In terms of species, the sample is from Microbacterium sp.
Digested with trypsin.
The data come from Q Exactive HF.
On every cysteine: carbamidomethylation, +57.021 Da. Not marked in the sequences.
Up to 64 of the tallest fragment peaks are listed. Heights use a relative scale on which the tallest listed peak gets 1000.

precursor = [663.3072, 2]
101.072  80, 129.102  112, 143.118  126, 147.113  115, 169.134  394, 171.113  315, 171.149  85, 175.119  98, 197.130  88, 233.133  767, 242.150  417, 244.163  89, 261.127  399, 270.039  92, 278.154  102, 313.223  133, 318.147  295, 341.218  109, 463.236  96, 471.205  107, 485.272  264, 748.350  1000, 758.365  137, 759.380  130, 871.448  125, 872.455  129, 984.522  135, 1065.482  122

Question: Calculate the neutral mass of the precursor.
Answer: M = (m/z − 1.00728) × 2 = 1324.600 Da.

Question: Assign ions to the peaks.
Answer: 147.113 y1 +K, 278.154 y2 +M, 463.236 y4 +GQ, 748.350 y7 +PGM, 1065.482 y10 +GM[Oxidation]L, 261.127 b2 +M[Oxidation]L, 318.147 b3 +G, 129.102 y1-H2O, 197.130 b2-CH4SO, 233.133 a2, 143.118 int(LG-CO), 171.113 int(LG), 471.205 int(PGMGQ), 101.072 Q immonium

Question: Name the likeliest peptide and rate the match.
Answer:
1) M[Oxidation]LGM[Oxidation]LPGMGQMK: secure

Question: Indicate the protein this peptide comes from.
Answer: Signal recognition particle protein (ffh, A0AAD3ZZP9, Microbacterium maritypicum), residues 353 to 364.